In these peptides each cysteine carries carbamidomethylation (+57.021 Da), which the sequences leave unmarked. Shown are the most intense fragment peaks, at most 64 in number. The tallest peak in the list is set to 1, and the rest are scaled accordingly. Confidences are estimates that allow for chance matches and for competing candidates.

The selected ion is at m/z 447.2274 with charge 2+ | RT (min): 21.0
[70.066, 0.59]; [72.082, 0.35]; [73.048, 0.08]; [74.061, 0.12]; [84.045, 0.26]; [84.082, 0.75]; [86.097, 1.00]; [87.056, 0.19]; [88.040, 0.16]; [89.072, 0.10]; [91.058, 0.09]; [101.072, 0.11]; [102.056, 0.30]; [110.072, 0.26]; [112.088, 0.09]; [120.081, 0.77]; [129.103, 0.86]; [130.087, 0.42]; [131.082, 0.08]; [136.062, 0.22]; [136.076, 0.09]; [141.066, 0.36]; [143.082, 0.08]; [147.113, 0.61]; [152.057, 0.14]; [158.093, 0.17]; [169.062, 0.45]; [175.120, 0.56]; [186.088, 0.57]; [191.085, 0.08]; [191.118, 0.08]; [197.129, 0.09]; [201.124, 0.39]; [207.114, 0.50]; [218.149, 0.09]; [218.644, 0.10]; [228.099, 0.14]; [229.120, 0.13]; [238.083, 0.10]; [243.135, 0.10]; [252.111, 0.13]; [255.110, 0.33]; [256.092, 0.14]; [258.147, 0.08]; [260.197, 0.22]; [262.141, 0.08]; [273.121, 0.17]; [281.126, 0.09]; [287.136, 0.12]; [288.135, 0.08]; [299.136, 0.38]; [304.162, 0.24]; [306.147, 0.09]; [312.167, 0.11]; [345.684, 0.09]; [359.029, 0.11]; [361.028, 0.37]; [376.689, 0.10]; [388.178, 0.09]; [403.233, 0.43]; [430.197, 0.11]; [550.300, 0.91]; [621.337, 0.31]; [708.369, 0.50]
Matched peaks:
mz,ion
175.120,y(1)+ +R
304.162,y(2)+ +E
403.233,y(3)+ +V
550.300,y(4)+ +F
621.337,y(5)+ +A
708.369,y(6)+ +S
186.088,b(2)+ +AN
273.121,b(3)+ +S
287.136,y(2)-NH3+
345.684,y(6)-H2O++
169.062,b(2)-NH3+
255.110,b(3)-H2O+
256.092,b(3)-NH3+
158.093,a(2)+
288.135,internal SAF-H2O
306.147,internal SAF
72.082,imm(V)
84.045,imm(E-H2O)
87.056,imm(N)
102.056,imm(E)
112.088,imm(R-NH3)
120.081,imm(F)
Top candidate: ANSAFVER (prob. 99%)
PTMs: none
Molecular formula: C38H60N12O13
Share of listed intensity explained: 42%
Cleavages seen: 6 of 7
Observed mass: 892.440 Da
Stretches of unproven order: A1-N2

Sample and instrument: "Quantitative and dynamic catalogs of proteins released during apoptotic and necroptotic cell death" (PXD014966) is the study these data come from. Taxon: Homo sapiens. Experimental condition: treatment: vehicle (DMSO); time: 7 h; method: label-free. Digestion protease: trypsin. Acquired with HCD fragmentation.